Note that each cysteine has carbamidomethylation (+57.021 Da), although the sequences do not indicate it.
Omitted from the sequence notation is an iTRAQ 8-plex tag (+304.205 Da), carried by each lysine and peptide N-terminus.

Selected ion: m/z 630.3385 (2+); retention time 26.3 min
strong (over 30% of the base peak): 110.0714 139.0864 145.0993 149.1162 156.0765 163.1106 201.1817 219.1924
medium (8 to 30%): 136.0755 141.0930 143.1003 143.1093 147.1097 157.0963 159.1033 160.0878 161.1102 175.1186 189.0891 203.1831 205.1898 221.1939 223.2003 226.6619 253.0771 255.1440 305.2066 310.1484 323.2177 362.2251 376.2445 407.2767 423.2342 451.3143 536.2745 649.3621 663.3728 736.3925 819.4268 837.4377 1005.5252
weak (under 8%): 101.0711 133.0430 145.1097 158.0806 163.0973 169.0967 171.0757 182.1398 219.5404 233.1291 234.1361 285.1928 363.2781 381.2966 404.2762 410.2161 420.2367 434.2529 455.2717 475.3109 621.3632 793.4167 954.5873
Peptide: ACISTPAVH
Posterior probability: 99%
Modified residues: only the fixed ones; Precursor error: -1.8 ppm; Intensity explained: 27%; Bond coverage: 7 of 8; Measured neutral mass: 1258.662 Da; Termini: one end was not made by the enzyme; Order not fixed by the main ion series: P6-A7
Ions assigned: 156.0765 -> y(1), 110.0714 -> imm(H), 376.2445 -> b(1), 1005.5252 -> b(7), 255.1440 -> y(2), 536.2745 -> b(2), 837.4377 -> b(5), 649.3621 -> b(3), 423.2342 -> y(4), 819.4268 -> b(5)-H2O, 736.3925 -> b(4), 621.3632 -> a(3), 133.0430 -> imm(C(cam))

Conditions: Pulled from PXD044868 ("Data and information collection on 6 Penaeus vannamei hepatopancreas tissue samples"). Sample origin: Penaeus vannamei. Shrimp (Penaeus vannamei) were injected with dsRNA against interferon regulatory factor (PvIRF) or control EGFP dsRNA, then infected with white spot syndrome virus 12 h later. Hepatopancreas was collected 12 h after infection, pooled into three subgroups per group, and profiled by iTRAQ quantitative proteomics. Sample conditions: material: hepatopancreas; treatment: white spot syndrome virus infection; time: 12 h post infection. Enzyme: trypsin. Measured on Q Exactive HF.